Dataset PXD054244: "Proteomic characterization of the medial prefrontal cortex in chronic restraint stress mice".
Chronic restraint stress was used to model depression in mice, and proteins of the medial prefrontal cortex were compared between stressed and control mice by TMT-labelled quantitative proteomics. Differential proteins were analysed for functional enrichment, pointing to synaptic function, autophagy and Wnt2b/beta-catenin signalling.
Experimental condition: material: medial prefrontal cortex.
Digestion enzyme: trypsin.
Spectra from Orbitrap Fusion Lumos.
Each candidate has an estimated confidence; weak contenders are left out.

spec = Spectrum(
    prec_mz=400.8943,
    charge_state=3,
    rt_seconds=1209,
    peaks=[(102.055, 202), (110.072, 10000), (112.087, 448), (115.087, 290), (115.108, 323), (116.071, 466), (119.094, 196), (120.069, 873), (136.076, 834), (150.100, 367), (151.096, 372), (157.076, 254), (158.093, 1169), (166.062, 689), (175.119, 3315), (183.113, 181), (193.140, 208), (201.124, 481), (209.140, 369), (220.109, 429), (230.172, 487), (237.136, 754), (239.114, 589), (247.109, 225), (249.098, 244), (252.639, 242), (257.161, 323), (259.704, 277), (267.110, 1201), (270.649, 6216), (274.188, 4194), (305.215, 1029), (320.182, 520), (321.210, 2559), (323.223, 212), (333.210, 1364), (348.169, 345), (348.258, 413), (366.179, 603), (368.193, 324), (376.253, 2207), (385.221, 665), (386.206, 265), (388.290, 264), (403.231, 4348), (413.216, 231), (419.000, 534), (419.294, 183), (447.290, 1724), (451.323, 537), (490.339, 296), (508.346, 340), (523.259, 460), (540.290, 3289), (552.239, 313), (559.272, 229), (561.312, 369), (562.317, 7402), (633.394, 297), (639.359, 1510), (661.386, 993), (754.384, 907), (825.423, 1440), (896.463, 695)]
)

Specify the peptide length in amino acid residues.
Residues: 8.

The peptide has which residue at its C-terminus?
Arginine, i.e. R.

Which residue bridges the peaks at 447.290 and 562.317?
Gap 115.027: aspartate (D), residue mass 115.027.

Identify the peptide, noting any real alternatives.
[+304.2071]-AADVHEVR, probability 99%

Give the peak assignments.
102.055 = imm E | 110.072 = imm H | 112.087 = imm R-NH3 | 158.093 = y1-NH3 | 175.119 = y1 | 209.140 = int(VH-CO) | 237.136 = int(VH) | 239.114 = int(HE-CO) | 249.098 = int(HE-H2O) | 257.161 = y2-NH3 | 267.110 = int(HE) | 270.649 = y4 2+ | 274.188 = y2 | 305.215 = whole tag | 320.182 = y5 2+ | 348.169 = int(VHE-H2O) | 348.258 = a1 | 366.179 = int(VHE) | 376.253 = b1 | 385.221 = y3-H2O | 386.206 = y3-NH3 | 403.231 = y3 | 413.216 = y7 2+ | 419.294 = a2 | 447.290 = b2 | 523.259 = y4-NH3 | 540.290 = y4 | 562.317 = b3 | 633.394 = a4 | 639.359 = y5 | 661.386 = b4 | 754.384 = y6 | 825.423 = y7

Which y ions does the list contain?
y1, y2, y3, y4, y5, y6 and y7.